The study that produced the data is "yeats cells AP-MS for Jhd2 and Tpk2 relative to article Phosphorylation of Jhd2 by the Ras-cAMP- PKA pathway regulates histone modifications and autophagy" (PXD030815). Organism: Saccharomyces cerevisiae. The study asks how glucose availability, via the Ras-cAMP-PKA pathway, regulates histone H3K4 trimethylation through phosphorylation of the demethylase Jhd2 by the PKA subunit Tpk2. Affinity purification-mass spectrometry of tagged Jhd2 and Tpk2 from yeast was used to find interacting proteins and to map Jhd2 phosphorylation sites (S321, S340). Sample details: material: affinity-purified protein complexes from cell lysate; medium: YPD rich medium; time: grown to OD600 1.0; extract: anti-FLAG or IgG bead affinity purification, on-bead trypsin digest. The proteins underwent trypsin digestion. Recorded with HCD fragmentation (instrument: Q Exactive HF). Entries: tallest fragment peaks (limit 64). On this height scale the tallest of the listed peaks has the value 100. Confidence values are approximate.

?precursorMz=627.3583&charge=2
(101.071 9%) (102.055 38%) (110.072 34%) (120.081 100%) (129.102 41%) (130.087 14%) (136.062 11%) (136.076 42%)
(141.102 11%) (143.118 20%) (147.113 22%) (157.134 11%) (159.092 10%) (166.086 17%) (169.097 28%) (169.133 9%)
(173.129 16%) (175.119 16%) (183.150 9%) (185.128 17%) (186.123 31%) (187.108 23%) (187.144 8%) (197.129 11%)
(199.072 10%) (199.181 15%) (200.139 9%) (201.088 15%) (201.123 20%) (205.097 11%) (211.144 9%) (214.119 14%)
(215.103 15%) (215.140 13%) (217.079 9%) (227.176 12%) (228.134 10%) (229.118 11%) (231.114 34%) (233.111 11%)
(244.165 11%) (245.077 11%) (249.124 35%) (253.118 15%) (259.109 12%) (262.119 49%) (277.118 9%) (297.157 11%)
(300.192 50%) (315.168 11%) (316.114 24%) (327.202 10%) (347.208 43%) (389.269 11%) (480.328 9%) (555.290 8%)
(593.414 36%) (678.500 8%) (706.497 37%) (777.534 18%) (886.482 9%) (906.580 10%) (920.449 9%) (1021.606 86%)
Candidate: RPLLIIAEDVD [very high, 99%]
Modified residues: none
Calculated monoisotopic mass: 1252.7027 Da
Mass error: -0.5 ppm
Intensity explained: 22%
Backbone bonds with an ion: 6 of 10
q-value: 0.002
Organism: Saccharomyces cerevisiae
Observed mass: 1252.702 Da
Specificity: one end was not made by the enzyme
Assignments:
- y2, 233.11
- b4, 480.33
- b5, 593.41
- b6, 706.50
- b7, 777.53
- b7^2, 389.27
- b8, 906.58
- b9, 1021.61
- y2-H2O, 215.10
- a6, 678.50
- Imm-E, 102.06